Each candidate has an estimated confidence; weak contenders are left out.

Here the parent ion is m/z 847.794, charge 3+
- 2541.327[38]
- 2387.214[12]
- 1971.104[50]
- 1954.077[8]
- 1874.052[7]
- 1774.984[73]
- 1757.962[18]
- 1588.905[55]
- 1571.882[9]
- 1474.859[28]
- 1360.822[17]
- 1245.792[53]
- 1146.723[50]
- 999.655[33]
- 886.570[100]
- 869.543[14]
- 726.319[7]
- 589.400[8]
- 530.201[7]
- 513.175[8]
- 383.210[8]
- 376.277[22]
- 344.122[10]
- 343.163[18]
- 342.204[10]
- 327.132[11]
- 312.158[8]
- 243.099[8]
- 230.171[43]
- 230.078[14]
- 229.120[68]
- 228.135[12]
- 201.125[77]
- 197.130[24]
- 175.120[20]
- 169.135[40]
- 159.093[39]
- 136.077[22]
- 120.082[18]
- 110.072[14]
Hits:
1. DLINDPVWNNDVFLPTVGK(tmt)R | 0.98
Mods: a TMT 6/10/11-plex tag on K19
Calculated mass: 2540.3590 Da
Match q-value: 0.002
Precursor neutral mass: 2540.360 Da
Residues the ladder does not order: D1-L2, N4-D5, P15-V17, G18-K19
Assignments:
- 2541.327[38] unassigned
- 2387.214[12] unassigned
- 1971.104[50] y15
- 1954.077[8] y15-NH3
- 1874.052[7] y14
- 1774.984[73] y13
- 1757.962[18] y13-NH3
- 1588.905[55] y12
- 1571.882[9] y12-NH3
- 1474.859[28] y11
- 1360.822[17] y10
- 1245.792[53] y9
- 1146.723[50] y8
- 999.655[33] y7
- 886.570[100] y6
- 869.543[14] y6-NH3
- 726.319[7] PVWNND internal
- 589.400[8] y3
- 530.201[7] WNND internal
- 513.175[8] unassigned
- 383.210[8] PVW internal
- 376.277[22] unassigned
- 344.122[10] NND internal
- 343.163[18] IND internal
- 342.204[10] b3
- 327.132[11] NDP internal
- 312.158[8] DPV internal
- 243.099[8] unassigned
- 230.171[43] tag ion
- 230.078[14] ND internal
- 229.120[68] b2
- 228.135[12] IN internal
- 201.125[77] a2
- 197.130[24] PV internal
- 175.120[20] y1
- 169.135[40] PV-CO internal
- 159.093[39] Imm-W
- 136.077[22] unassigned
- 120.082[18] Imm-F
- 110.072[14] unassigned

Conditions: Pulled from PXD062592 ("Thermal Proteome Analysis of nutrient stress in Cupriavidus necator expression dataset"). The sample under study is from Cupriavidus necator H16. Recorded for this sample: strain: H16; material: cells. Peptides were produced with trypsin as the protease. Data were collected on Q Exactive. Charge deconvolution was applied to those fragments whose charge was readable.